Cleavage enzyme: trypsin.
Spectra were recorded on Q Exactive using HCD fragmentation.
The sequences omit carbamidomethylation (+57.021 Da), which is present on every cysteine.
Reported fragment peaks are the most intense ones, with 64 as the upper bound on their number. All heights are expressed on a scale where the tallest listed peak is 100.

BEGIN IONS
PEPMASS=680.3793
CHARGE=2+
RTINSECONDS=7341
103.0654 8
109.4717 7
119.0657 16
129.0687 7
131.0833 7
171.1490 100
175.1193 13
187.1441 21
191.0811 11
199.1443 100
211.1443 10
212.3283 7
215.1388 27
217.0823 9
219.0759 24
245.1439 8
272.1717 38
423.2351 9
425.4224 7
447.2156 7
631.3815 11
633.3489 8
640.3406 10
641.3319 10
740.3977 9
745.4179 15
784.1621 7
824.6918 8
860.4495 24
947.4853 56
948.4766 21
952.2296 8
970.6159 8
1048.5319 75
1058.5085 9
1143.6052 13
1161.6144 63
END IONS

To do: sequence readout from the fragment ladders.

The precursor appears at m/z 680.3793 with charge 2+; its neutral mass is 1358.744 Da.

y ladder (C-terminus first), start = water + proton (19.018):
y1 175.1193: +156.1015 = R
y? 631.3815: +456.2622 = a gap, left open
y? 745.4179: +114.0364 = N
y? 860.4495: +115.0316 = D
y? 947.4853: +87.0358 = S
y? 1048.5319: +101.0466 = T
y? 1161.6144: +113.0825 = L/I
MH+ minus the last y ion: 198.14 = maybe V + V

These singly charged ions give only part of the sequence: (198.14 Da)LTSDN(456.2622 Da)R. Leu and Ile weigh the same, so both are written L.

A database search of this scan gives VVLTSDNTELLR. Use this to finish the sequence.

VV weighs 198.137, for the gap of 198.14.
TELL weighs 456.258, for the gap of 456.2622.
Peptide mass: 1358.741 Da (calculated).

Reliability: 0.99
Interpreted peaks: y1 = 175.1193, y5 = 631.3815, y6 = 745.4179, y7 = 860.4495, y8 = 947.4853, y9 = 1048.5319, y10 = 1161.6144, b2 = 199.1443, y10-H2O = 1143.6052, a2 = 171.1490, int(LT-CO) = 187.1441, int(LT) = 215.1388